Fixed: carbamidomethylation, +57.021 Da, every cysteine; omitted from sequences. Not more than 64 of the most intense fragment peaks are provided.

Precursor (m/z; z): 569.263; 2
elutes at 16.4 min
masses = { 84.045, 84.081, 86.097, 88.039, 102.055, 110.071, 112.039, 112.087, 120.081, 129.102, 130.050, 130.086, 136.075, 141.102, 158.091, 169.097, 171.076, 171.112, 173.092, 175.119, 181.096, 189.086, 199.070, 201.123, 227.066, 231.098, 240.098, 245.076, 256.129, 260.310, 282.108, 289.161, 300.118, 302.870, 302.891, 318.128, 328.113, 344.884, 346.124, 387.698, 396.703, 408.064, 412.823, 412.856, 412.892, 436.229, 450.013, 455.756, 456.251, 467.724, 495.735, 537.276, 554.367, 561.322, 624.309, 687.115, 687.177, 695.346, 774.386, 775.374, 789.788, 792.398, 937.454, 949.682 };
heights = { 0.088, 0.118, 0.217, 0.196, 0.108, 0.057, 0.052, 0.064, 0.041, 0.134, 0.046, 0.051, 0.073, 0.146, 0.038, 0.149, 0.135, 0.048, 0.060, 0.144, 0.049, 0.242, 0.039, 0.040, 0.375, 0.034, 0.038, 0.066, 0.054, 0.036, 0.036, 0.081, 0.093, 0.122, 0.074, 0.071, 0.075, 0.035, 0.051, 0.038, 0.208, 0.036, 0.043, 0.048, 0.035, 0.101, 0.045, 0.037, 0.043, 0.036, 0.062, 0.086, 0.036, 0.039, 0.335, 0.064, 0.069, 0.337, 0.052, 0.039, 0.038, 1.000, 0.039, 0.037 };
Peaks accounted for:
y1	175.12
y3	289.16
y4	436.23
y5	537.28
y6	624.31
y7	695.35
y8	792.40
y8 2+	396.70
b1	130.05
b2	245.08
b3	346.12
y1-NH3	158.09
y8-H2O	774.39
y8-NH3	775.37
y8-H2O 2+	387.70
y10-H2O 2+	495.74
b2-H2O	227.07
b3-H2O	328.11
a1	102.06
a3	318.13
int PA-CO	141.10
int PA	169.10
int ST-H2O	171.08
int ST	189.09
int PAS	256.13
immonium D	88.04
immonium R-NH3	112.09
immonium F	120.08
Call: [+42.0106]-SDTPASTFGGR - 0.99
Elemental formula: C47H72N14O19
Cleavages seen: 9 of 10
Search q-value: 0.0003
Source protein: Coagulation factor XIII A chain (F13a1, Q8BH61)

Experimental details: Sample source (organism): Mus musculus. Conditions of this sample: treatment: IgG control pull-down. Proteins were proteolysed with trypsin. Acquired on Q Exactive with HCD.